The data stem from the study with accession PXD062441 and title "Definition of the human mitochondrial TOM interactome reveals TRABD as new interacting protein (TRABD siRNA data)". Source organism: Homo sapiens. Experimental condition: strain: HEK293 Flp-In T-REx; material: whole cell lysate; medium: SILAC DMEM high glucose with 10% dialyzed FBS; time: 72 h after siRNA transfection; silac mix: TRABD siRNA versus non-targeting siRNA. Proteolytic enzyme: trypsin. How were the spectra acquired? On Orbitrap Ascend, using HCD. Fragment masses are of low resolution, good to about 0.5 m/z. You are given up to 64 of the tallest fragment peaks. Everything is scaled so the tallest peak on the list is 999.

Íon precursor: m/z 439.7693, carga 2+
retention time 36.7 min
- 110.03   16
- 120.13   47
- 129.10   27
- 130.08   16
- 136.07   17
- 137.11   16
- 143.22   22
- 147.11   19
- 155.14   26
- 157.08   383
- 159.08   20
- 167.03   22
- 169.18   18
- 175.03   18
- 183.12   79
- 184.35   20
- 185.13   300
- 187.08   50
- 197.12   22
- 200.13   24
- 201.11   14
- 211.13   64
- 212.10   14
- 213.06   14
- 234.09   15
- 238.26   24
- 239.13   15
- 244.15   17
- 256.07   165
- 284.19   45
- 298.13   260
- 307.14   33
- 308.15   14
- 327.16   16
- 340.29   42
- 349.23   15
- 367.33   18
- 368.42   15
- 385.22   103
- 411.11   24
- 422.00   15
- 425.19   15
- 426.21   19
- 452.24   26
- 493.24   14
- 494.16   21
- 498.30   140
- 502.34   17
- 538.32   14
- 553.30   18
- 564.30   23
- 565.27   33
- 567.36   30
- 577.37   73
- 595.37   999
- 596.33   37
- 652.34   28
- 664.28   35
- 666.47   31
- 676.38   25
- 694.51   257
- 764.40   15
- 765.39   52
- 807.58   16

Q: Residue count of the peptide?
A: 8 residues long.

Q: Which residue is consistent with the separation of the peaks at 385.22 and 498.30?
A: With a residue mass of 113.08, leucine or isoleucine (L/I) matches the gap of 113.08.

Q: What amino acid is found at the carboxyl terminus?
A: Arginine, i.e. R.

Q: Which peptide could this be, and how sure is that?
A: AIVPLEAR(+10) (very high, 99%)

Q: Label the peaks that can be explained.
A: 157.08 (a2); 185.13 (y1 or b2); 238.26 (y2-18); 256.07 (y2 or a3); 284.19 (b3); 298.13 (y5^2); 385.22 (y3); 498.30 (y4); 577.37 (y5-18); 595.37 (y5); 596.33 (y5 iso1); 666.47 (a7); 694.51 (y6 or b7)

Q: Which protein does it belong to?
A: Transcription elongation regulator 1 (TCERG1, O14776), residues 655 to 662.